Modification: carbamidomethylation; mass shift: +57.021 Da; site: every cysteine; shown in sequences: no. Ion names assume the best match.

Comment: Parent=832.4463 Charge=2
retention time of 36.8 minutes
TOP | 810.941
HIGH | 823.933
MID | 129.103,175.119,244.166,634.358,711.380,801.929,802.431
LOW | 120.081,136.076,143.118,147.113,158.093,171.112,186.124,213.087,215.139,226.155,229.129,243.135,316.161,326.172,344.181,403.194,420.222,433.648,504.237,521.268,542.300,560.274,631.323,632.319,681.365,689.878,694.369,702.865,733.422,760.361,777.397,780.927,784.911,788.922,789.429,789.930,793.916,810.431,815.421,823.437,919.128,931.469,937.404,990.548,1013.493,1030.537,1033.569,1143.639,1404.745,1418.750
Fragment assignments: 158.093 is y(1)-NH3, 175.119 is y(1), 215.139 is a(2), 229.129 is y(2)-NH3, 243.135 is b(2), 316.161 is y(3)-NH3, 326.172 is b(3)-H2O, 344.181 is b(3), 403.194 is y(4)-NH3, 420.222 is y(4), 504.237 is y(5)-NH3, 521.268 is y(5), 631.323 is b(5), 634.358 is y(6), 702.865 is y(12)-NH3^2, 711.380 is y(12)^2, 733.422 is y(7), 760.361 is b(6), 823.437 is precursor-H2O^2, 823.933 is precursor-NH3^2, 931.469 is b(7), 1030.537 is b(8), 1033.569 is y(9)
Rank 1: IETMREK[Carbamyl]VLTSSAR (confidence 0.90)
Mods: carbamylation on K7
Elemental formula: C68H122N22O24S
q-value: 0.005

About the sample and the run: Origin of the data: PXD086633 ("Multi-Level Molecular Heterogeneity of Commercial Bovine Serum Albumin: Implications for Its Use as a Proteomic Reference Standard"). Derived from Bos taurus. Sample conditions: material: commercial serum albumin preparation; commercial source: VWR; extract: reduced, carbamidomethylated, trypsin digest. Digest: trypsin. Mass spectrometer Q Exactive, fragmentation HCD.